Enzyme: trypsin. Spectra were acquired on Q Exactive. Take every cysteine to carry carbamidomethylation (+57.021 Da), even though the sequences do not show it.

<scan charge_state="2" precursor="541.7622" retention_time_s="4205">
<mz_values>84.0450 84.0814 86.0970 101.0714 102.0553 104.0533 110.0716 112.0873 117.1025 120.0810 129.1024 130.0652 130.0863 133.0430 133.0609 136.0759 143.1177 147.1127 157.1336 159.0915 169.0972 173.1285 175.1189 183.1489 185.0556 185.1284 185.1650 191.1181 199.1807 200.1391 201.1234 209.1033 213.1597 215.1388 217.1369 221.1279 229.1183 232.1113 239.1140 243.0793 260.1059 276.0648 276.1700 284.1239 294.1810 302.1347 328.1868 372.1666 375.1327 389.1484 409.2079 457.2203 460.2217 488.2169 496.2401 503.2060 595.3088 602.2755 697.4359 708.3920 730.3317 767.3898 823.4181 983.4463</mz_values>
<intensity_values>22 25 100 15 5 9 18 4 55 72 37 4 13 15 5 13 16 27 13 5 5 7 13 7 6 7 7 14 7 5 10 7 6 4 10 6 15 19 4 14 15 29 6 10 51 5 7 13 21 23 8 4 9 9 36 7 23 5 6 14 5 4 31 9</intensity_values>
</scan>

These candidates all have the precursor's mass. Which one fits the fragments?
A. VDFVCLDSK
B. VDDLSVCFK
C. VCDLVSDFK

VCDLVSDFK, labeled C. Series b and y, matched ions: 2 for A, 3 for B and 11 for C.

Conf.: 99%
Identified fragments: y1+ 147.1127 | y2+ 294.1810 | y3+ 409.2079 | y4+ 496.2401 | y5+ 595.3088 | y6+ 708.3920 | y7+ 823.4181 | y8+ 983.4463 | b2+ 260.1059 | b3+ 375.1327 | b4+ 488.2169 | y1-H2O+ 129.1024 | y1-NH3+ 130.0863 | y2-H2O+ 276.1700 | a2+ 232.1113 | a4+ 460.2217 | int. LV-CO 185.1650 | int. DL-CO 201.1234 | int. LV 213.1597 | int. DL 229.1183 | int. CD 276.0648 | int. VSD-H2O 284.1239 | int. VSD 302.1347 | int. DLV 328.1868 | int. CDL 389.1484 | Imm-K-NH3 84.0814 | Imm-L/I 86.0970 | Imm-F 120.0810 | Imm-C(cam) 133.0430